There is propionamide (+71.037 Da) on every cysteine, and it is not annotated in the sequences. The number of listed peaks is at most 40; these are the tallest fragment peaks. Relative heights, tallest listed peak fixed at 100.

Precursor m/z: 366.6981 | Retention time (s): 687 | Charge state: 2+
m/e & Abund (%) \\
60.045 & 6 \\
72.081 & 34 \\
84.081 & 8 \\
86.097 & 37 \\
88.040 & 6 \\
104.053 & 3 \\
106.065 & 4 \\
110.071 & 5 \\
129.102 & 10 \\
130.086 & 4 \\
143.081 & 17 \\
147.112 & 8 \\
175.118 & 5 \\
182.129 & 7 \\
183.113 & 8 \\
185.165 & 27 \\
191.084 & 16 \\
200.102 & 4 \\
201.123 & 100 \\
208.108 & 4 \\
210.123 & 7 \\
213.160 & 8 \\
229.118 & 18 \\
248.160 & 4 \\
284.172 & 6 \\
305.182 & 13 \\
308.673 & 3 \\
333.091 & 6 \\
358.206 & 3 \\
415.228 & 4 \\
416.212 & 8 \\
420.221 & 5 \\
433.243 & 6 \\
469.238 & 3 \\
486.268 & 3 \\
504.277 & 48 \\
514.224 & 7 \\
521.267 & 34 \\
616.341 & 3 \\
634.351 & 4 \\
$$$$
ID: DLAQGTK
Est. probability: 99%
Runners-up: nothing close
Modified residues: none; Theoretical neutral mass: 731.3814 Da; Explained intensity: 55%; Bond coverage: 5 of 6; Taxon: Bos taurus
Peaks accounted for:
m/z 84.081: Imm-K-NH3
m/z 86.097: Imm-L/I
m/z 88.040: a1
m/z 129.102: y1-H2O
m/z 130.086: y1-NH3
m/z 147.112: y1
m/z 200.102: internal AQ
m/z 201.123: a2
m/z 229.118: b2
m/z 248.160: y2
m/z 305.182: y3
m/z 415.228: y4-H2O
m/z 416.212: y4-NH3
m/z 433.243: y4
m/z 486.268: y5-H2O
m/z 504.277: y5

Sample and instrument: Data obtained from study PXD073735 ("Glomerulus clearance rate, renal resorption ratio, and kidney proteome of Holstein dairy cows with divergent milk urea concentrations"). Taxonomy: Bos taurus. Sample details: strain: German Holstein; material: kidney cortex and medulla; medium: total mixed ration, 15% crude protein. Digested with trypsin. What were the spectra measured on? Q Exactive HF.